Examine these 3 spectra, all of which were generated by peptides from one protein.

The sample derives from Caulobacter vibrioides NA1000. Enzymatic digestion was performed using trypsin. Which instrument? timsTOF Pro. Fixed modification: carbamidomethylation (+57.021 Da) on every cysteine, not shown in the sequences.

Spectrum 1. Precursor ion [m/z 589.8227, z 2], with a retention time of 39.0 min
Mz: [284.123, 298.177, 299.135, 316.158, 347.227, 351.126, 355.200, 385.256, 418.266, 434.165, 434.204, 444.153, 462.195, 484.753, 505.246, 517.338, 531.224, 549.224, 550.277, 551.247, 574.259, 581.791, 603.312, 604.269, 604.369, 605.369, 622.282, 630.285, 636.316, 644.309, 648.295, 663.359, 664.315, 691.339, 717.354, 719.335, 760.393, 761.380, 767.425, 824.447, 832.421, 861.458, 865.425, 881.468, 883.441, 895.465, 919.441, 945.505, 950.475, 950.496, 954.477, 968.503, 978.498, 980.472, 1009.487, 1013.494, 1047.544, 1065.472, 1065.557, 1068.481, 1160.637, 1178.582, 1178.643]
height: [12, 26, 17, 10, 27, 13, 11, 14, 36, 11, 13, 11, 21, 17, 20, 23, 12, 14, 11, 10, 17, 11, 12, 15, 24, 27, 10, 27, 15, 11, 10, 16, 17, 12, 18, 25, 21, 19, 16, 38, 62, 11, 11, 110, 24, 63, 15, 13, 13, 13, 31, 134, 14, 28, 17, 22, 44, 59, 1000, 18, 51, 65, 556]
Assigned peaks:
298.177 b3+
299.135 int(PSGG)
347.227 y3+
355.200 b4+
418.266 y4+
462.195 int(PSGGY)
484.753 y10++
517.338 y5+
604.369 y6+
644.309 b7-H2O+
761.380 b8+
767.425 y7+
824.447 y8+
832.421 b9+
881.468 y9+
945.505 b10+
950.496 y10-H2O+
968.503 y10+
1047.544 y11-H2O+
1065.557 y11+
1178.643 p+
Assignment: IPSGGYSVAISK
Match probability: 0.99

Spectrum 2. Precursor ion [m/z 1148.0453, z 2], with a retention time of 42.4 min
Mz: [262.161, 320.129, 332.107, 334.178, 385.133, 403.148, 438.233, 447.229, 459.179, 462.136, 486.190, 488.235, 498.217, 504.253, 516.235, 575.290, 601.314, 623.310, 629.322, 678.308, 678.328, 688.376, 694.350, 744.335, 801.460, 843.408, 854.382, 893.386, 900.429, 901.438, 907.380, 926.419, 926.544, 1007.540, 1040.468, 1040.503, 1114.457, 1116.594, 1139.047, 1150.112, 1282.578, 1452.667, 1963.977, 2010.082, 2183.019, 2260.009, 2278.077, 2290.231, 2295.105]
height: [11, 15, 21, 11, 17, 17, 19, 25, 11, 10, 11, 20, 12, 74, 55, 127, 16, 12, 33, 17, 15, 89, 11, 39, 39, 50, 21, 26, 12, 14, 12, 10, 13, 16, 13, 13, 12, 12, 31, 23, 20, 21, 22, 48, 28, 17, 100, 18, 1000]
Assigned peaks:
332.107 b3+
385.133 b4-H2O+
403.148 b4+
438.233 y4+
488.235 a5+
498.217 b5-H2O+
516.235 b5+
601.314 a6+
623.310 y6+
629.322 b6+
694.350 y7+
744.335 b7+
843.408 b8+
854.382 y8+
900.429 b9+
901.438 b9+ 13C
1040.468 y9+
1139.047 p-H2O++
1282.578 y11+
1452.667 y13+
1963.977 y18+
Assignment: SEDALLDVGIQNWCAANGYAK
Match probability: 0.90

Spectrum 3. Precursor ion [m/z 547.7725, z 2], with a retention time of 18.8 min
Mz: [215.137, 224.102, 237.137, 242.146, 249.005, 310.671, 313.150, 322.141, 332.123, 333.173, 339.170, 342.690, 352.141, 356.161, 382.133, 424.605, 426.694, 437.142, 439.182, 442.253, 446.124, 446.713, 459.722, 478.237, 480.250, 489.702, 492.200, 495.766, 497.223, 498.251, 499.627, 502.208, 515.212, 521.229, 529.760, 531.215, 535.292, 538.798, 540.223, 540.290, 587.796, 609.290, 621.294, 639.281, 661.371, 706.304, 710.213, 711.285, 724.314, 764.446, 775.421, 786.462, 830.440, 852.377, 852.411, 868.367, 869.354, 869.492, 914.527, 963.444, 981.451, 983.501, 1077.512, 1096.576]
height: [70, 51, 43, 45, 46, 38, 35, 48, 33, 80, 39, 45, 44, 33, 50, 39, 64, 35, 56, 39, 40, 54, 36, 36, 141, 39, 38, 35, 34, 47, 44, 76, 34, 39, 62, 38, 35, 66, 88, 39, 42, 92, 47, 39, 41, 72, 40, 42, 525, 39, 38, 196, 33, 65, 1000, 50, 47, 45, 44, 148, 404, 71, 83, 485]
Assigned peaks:
215.137 a2+
333.173 y3+
480.250 y4+
609.290 y5+
706.304 y6-H2O+
724.314 y6+
852.411 y7+
963.444 y8-H2O+
981.451 y8+
Assignment: IEKDEFGEK
Match probability: 0.99

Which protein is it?
OAR protein (CCNA_00974, A0A0H3C6X0).

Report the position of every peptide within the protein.
IPSGGYSVAISK (94-105), SEDALLDVGIQNWCAANGYAK (746-766), IEKDEFGEK (1018-1026).

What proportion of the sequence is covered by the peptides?
Of 1055 residues, they cover 42 (4%).